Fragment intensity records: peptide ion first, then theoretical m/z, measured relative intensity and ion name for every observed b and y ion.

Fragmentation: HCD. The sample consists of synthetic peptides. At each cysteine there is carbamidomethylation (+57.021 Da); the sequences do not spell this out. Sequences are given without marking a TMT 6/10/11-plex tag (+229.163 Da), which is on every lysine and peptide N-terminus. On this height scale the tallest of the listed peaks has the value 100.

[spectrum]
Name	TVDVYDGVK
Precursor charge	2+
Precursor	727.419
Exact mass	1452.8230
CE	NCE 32
"m/z","Abund","ion"
"331.218","26","b(1)"
"376.276","37","y(1)"
"430.286","18","b(2)"
"475.344","4","y(2)"
"532.366","100","y(3)"
"545.313","81","b(3)"
"644.382","24","b(4)"
"647.393","17","y(4)"
"807.445","12","b(5)"
"810.456","26","y(5)"
"909.524","37","y(6)"
"922.472","70","b(6)"
"979.493","12","b(7)"
"1024.551","18","y(7)"
"1078.562","13","b(8)"
"1123.620","15","y(8)"

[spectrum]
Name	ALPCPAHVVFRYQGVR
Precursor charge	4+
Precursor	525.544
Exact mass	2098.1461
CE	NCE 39
"m/z","Abund","ion"
"175.119","15","y(1)"
"301.207","17","b(1)"
"331.209","3","y(3)"
"414.291","100","b(2)"
"420.904","15","y(10) 3+"
"444.583","1","y(11) 3+"
"459.267","2","y(4)"
"463.254","4","y(7) 2+"
"476.933","3","y(12) 3+"
"488.765","5","b(7) 2+"
"512.788","26","y(8) 2+"
"538.300","2","b(8) 2+"
"562.322","41","y(9) 2+"
"562.628","1","y(14) 3+"
"590.322","2","b(13) 3+"
"622.331","11","y(5)"
"630.852","47","y(10) 2+"
"666.370","18","y(11) 2+"
"671.375","28","b(4)"
"714.897","51","y(12) 2+"
"794.912","3","y(13) 2+"
"839.465","7","b(6)"
"843.438","3","y(14) 2+"

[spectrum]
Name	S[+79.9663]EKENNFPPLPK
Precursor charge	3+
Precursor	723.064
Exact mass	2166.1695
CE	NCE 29
"m/z","Abund","ion"
"237.168","1","y(2) 2+"
"293.710","1","y(3) 2+"
"342.236","3","y(4) 2+"
"376.276","14","y(1)"
"390.763","100","y(5) 2+"
"397.169","6","b(1)"
"442.238","6","b(3) 2+"
"464.297","2","y(6) 2+"
"473.328","87","y(2)"
"506.759","9","b(4) 2+"
"526.211","2","b(2)"
"563.781","7","b(5) 2+"
"586.413","11","y(3)"
"620.802","29","b(6) 2+"
"683.465","46","y(4)"
"694.337","85","b(7) 2+"
"742.863","14","b(8) 2+"
"780.518","78","y(5)"
"821.490","3","y(10) 2+"
"847.931","2","b(10) 2+"
"886.011","2","y(11) 2+"
"927.586","5","y(6)"
"1041.629","2","y(7)"
"1240.598","1","b(6)"
"1387.666","4","b(7)"

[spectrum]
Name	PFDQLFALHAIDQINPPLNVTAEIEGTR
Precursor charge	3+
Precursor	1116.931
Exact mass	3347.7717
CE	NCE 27
"m/z","Abund","ion"
"175.119","3","y(1)"
"333.188","5","y(3)"
"589.318","6","b(3)"
"649.858","14","b(9) 2+"
"650.349","13","y(12) 2+"
"685.377","22","b(10) 2+"
"698.875","37","y(13) 2+"
"704.357","2","y(6)"
"741.919","22","b(11) 2+"
"775.394","3","y(7)"
"799.432","32","b(12) 2+"
"863.462","43","b(13) 2+"
"876.442","6","y(8)"
"920.004","52","b(14) 2+"
"977.025","76","b(15) 2+"
"977.529","100","b(6)"
"1025.552","6","b(16) 2+"
"1026.042","11","y(19) 2+"
"1089.553","4","y(10)"
"1130.620","5","b(18) 2+"
"1161.651","7","b(8)"
"1299.690","8","y(12)"
"1396.743","37","y(13)"
"1510.786","13","y(14)"
"1511.785","12","y(27) 2+"
"1623.870","3","y(15)"

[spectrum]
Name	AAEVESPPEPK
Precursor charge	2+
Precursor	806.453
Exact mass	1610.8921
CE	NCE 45
"m/z","Abund","ion"
"301.207","45","b(1)"
"372.244","40","b(2)"
"376.276","19","y(1)"
"473.328","87","y(2)"
"501.287","100","b(3)"
"600.355","31","b(4)"
"602.371","4","y(3)"
"699.424","13","y(4)"
"729.398","34","b(5)"
"796.477","16","y(5)"
"816.430","14","b(6)"
"883.509","2","y(6)"

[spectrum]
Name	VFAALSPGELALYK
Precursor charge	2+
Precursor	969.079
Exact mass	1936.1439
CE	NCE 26
"m/z","Abund","ion"
"329.239","33","b(1)"
"376.276","27","y(1)"
"476.307","21","b(2)"
"539.339","20","y(2)"
"547.344","28","b(3)"
"560.334","3","y(8) 2+"
"603.850","1","y(9) 2+"
"618.381","43","b(4)"
"652.423","12","y(3)"
"723.460","10","y(4)"
"731.465","74","b(5)"
"804.964","3","y(13) 2+"
"818.497","100","b(6)"
"836.544","11","y(5)"
"915.550","2","b(7)"
"965.587","2","y(6)"
"972.572","1","b(8)"
"1022.608","4","y(7)"
"1101.614","11","b(9)"
"1119.661","95","y(8)"
"1206.693","58","y(9)"
"1214.698","6","b(10)"
"1285.735","8","b(11)"
"1319.777","20","y(10)"
"1390.814","18","y(11)"
"1398.819","8","b(12)"
"1461.851","11","y(12)"
"1561.883","8","b(13)"
"1608.920","18","y(13)"

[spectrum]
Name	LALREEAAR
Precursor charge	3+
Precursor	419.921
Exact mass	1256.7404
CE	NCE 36
"m/z","Abund","ion"
"175.119","83","y(1)"
"246.156","13","y(2)"
"317.193","46","y(3)"
"342.242","17","b(4) 2+"
"343.254","44","b(1)"
"366.193","4","y(6) 2+"
"406.763","10","b(5) 2+"
"414.291","100","b(2)"
"422.735","6","y(7) 2+"
"446.236","37","y(4)"
"458.254","21","y(8) 2+"
"471.285","56","b(6) 2+"
"506.803","29","b(7) 2+"
"527.375","31","b(3)"
"542.322","21","b(8) 2+"
"575.278","46","y(5)"

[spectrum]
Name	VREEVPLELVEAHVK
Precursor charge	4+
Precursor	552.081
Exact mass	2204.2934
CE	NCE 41
"m/z","Abund","ion"
"243.174","1","b(2) 2+"
"306.705","17","y(3) 2+"
"307.695","2","b(3) 2+"
"329.239","1","b(1)"
"342.224","3","y(4) 2+"
"372.216","13","b(4) 2+"
"376.276","48","y(1)"
"406.745","1","y(5) 2+"
"421.750","11","b(5) 2+"
"456.279","2","y(6) 2+"
"470.277","14","b(6) 2+"
"475.344","50","y(2)"
"485.340","1","b(2)"
"512.821","8","y(7) 2+"
"526.819","20","b(7) 2+"
"577.343","15","y(8) 2+"
"591.340","100","b(8) 2+"
"612.403","14","y(3)"
"633.885","7","y(9) 2+"
"647.882","52","b(9) 2+"
"682.411","1","y(10) 2+"
"683.440","9","y(4)"
"697.416","12","b(10) 2+"
"743.425","5","b(4)"
"761.938","13","b(11) 2+"
"797.456","4","b(12) 2+"
"812.483","5","y(5)"
"842.493","6","b(5)"
"911.551","2","y(6)"
"1024.635","2","y(7)"
"1052.630","3","b(7)"
"1153.678","3","y(8)"
"1181.673","12","b(8)"
"1266.762","1","y(9)"
"1294.757","4","b(9)"

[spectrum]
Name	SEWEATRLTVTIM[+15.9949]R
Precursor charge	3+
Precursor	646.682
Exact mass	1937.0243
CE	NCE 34
"m/z","Abund","ion"
"175.119","100","y(1)"
"317.202","22","b(1)"
"446.245","50","b(2)"
"536.286","17","y(4)"
"545.280","61","b(7) 2+"
"589.340","56","y(10) 2+"
"601.822","11","b(8) 2+"
"632.324","72","b(3)"
"635.354","22","y(5)"
"652.346","22","b(9) 2+"
"701.880","39","b(10) 2+"
"736.402","22","y(6)"
"746.901","6","y(12) 2+"
"752.404","94","b(11) 2+"
"761.367","89","b(4)"
"808.946","56","b(12) 2+"
"832.404","28","b(5)"
"849.486","22","y(7)"
"882.464","22","b(13) 2+"
"933.452","11","b(6)"

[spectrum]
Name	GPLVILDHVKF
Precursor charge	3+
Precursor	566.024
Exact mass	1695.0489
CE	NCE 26
"m/z","Abund","ion"
"380.239","58","y(4) 2+"
"437.753","14","y(5) 2+"
"494.295","14","y(6) 2+"
"523.344","93","y(2)"
"537.829","91","b(8) 2+"
"550.837","9","y(7) 2+"
"587.363","100","b(9) 2+"
"596.397","36","b(4)"
"622.413","37","y(3)"
"709.481","26","b(5)"
"759.471","17","y(4)"
"822.565","10","b(6)"
"874.498","16","y(5)"
"937.592","31","b(7)"

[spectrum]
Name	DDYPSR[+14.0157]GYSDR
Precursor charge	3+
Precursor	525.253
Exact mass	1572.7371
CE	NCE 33
"m/z","Abund","ion"
"175.119","77","y(1)"
"290.146","2","y(2)"
"345.197","11","b(1)"
"377.178","3","y(3)"
"384.193","1","y(6) 2+"
"427.709","1","y(7) 2+"
"460.224","86","b(2)"
"476.236","6","y(8) 2+"
"489.248","5","b(6) 2+"
"517.759","1","b(7) 2+"
"540.241","4","y(4)"
"557.767","100","y(9) 2+"
"597.263","21","y(5)"
"599.291","5","b(8) 2+"
"615.281","12","y(10) 2+"
"623.287","25","b(3)"
"642.807","5","b(9) 2+"
"700.320","55","b(10) 2+"
"807.372","5","b(5)"

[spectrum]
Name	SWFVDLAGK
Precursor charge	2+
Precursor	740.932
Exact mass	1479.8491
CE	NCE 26
"m/z","Abund","ion"
"317.202","32","b(1)"
"376.276","12","y(1)"
"433.297","43","y(2)"
"503.282","28","b(2)"
"504.334","28","y(3)"
"617.418","100","y(4)"
"650.350","29","b(3)"
"732.445","72","y(5)"
"749.418","33","b(4)"
"831.514","28","y(6)"
"864.445","93","b(5)"
"977.529","18","b(6)"
"978.582","30","y(7)"
"1048.567","21","b(7)"
"1164.661","15","y(8)"